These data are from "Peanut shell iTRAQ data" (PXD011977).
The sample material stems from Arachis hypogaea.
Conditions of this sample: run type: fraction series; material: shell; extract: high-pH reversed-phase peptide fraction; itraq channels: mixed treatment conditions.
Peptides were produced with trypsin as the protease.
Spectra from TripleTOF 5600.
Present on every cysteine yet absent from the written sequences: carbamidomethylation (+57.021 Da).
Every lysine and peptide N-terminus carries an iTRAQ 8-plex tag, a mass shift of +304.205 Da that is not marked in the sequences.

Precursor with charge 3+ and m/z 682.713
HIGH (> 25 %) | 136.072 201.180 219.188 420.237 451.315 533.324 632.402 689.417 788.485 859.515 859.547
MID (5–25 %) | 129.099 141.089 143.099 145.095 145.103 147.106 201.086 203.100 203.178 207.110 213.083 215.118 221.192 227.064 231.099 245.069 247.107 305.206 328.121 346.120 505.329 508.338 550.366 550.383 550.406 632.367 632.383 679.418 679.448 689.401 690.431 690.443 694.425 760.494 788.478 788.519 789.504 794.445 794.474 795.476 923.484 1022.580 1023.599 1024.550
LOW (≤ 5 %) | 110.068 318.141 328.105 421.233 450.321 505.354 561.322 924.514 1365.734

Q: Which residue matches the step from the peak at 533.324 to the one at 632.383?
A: Measured gap 99.059 versus residue mass 99.068: a match to valine (V).

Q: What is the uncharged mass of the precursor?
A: Evaluating 3 × (m/z − 1.00728) gives 2045.117 Da.

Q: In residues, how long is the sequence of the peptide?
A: A total of 13 residues.

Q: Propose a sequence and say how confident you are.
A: DLVGVAYTEDEVK [confident]

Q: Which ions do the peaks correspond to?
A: 451.315 [y1], 550.383 [y2], 679.418 [y3], 794.445 [y4], 923.484 [y5], 1024.550 [y6], 420.237 [b1], 533.324 [b2], 632.383 [b3], 689.417 [b4], 788.485 [b5], 859.515 [b6], 1022.580 [b7], 505.329 [a2], 346.120 [int TED]

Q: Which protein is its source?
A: Cytochrome c domain-containing protein (Ahy_A01g004046, A0A445EV57), residues 116 to 128; it is shared, with other genes numbering 2.

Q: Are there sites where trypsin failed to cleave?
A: Zero missed sites.